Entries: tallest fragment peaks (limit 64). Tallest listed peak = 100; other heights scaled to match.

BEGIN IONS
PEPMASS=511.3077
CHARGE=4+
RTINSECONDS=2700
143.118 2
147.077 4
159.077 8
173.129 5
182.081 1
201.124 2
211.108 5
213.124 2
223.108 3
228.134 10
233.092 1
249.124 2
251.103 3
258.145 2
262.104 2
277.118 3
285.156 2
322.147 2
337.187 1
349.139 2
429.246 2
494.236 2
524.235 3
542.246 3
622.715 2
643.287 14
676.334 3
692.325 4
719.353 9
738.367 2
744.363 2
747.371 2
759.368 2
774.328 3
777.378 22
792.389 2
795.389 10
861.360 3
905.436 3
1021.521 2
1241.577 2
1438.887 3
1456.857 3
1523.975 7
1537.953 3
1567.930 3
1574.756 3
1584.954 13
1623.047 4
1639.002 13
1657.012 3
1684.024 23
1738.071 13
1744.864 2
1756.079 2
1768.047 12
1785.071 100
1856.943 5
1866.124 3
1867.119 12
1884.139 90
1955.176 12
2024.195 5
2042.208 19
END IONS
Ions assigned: {"1785.071": "y15", "1884.139": "y16", "1684.024": "y14", "2042.208": "precursor", "1584.954": "y13", "1955.176": "y17", "1768.047": "y15-NH3", "1867.119": "y16-NH3", "159.077": "b2", "173.129": "int(VT-CO)", "147.077": "y1", "1567.930": "y13-NH3", "1456.857": "y12", "1866.124": "y16-H2O", "201.124": "int(VT)", "262.104": "y2", "258.145": "b3"}
Shortlist:
  SAVTVKSAIRRLKELKDQ: 90%
Modified residues: none
Formula: C88H160N28O27
Calculated mass: 2041.2008 Da
Precursor error: +0.5 ppm
Share of listed intensity explained: 61%
Backbone bonds with an ion: 8 of 17
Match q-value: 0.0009
Protein: Large ribosomal subunit protein eL43 (RPL37A, P61513)
Precursor neutral mass: 2041.202 Da

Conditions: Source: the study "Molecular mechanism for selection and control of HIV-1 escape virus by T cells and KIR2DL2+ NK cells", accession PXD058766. Organisms in this study: Homo sapiens and Human immunodeficiency virus 1. Recorded for this sample: strain: CD4.221-C*12:02; material: B lymphoblastoid cells; treatment: HIV-1 NL4-3 PolV472A infection; genotype: virus Pol V472A mutant; time: 3 days post infection; extract: HLA class I peptides (W6/32 immunoprecipitation); fraction: even fraction pool. No digest: the peptides were measured without adding a protease. MS/MS acquired on Q Exactive HF.